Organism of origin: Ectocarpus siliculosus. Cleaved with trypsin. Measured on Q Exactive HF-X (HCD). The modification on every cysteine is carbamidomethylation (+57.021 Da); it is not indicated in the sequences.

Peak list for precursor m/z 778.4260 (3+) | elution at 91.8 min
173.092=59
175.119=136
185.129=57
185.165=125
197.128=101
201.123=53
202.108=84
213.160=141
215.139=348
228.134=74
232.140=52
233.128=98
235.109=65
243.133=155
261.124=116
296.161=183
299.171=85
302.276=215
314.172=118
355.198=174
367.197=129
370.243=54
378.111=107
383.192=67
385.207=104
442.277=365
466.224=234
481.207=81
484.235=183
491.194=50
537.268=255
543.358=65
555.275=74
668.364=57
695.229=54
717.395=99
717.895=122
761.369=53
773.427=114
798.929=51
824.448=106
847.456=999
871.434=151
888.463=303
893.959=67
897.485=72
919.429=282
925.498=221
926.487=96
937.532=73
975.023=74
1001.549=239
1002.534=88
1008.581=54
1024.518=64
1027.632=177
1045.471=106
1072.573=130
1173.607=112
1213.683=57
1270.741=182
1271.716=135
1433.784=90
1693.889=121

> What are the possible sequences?
EIAAVGVPYYGWGGLKELLAAR, secure

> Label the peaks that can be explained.
- y1+, 175.119
- int IA, 185.129
- int VP, 197.128
- a2+, 215.139
- int AVG, 228.134
- int PY-CO, 233.128
- b2+, 243.133
- int PY, 261.124
- b3-H2O+, 296.161
- int AAVG, 299.171
- b3+, 314.172
- b4-H2O+, 367.197
- b4+, 385.207
- int PYYG, 481.207
- y5+, 543.358
- y13++, 717.395
- y13++ 13C, 717.895
- y14++, 798.929
- y15++, 847.456
- y16-NH3++, 888.463
- y17++, 925.498
- y18++, 975.023
- y19-H2O++, 1001.549
- y10+, 1027.632
- y11+, 1213.683
- y12+, 1270.741
- y13+, 1433.784
- y15+, 1693.889